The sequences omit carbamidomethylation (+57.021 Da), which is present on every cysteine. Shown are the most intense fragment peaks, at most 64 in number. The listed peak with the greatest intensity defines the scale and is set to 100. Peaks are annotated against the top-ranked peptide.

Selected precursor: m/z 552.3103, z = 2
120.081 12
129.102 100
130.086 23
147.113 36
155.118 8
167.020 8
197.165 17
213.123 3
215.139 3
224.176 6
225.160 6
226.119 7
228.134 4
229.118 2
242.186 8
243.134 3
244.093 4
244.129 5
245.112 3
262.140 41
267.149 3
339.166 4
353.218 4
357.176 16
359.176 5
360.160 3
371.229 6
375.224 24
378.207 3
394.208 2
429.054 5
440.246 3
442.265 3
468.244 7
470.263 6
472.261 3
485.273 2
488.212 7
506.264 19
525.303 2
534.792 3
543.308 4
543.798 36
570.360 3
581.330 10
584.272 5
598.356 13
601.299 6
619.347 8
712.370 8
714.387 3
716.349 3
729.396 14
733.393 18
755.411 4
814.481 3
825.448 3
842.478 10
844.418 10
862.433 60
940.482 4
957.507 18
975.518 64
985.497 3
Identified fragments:
| m/z | ion |
|---|---|
| 147.113 | y1 +K |
| 262.140 | y2 +D |
| 375.224 | y3 +L |
| 506.264 | y4 +M |
| 619.347 | y5 +L |
| 733.393 | y6 +N |
| 862.433 | y7 +E |
| 975.518 | y8 +L |
| 242.186 | b2 +KL |
| 371.229 | b3 +E |
| 485.273 | b4 +N |
| 598.356 | b5 +L |
| 729.396 | b6 +M |
| 842.478 | b7 +L |
| 957.507 | b8 +D |
| 129.102 | y1-H2O |
| 130.086 | y1-NH3 |
| 244.129 | y2-H2O |
| 245.112 | y2-NH3 |
| 844.418 | y7-H2O |
| 224.176 | b2-H2O |
| 225.160 | b2-NH3 |
| 353.218 | b3-H2O |
| 468.244 | b4-NH3 |
| 581.330 | b5-NH3 |
| 712.370 | b6-NH3 |
| 825.448 | b7-NH3 |
| 940.482 | b8-NH3 |
| 570.360 | a5 |
| 814.481 | a7 |
| 543.308 | parent-H2O++ |
| 543.798 | parent-NH3++ |
| 215.139 | int. LE-CO |
| 228.134 | int. NL |
| 229.118 | int. LD |
| 243.134 | int. LE |
| 244.093 | int. EN |
| 339.166 | int. LEN-H2O |
| 357.176 | int. LEN |
| 359.176 | int. NLM |
| 360.160 | int. MLD |
| 470.263 | int. LENL |
| 472.261 | int. NLML |
Peptide call: KLENLMLDK, 0.99
Modified residues: none | Matched intensity: 85% | Order not shown by the fragments: none

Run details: The sample comes from Homo sapiens. Note that fragmentation was by HCD.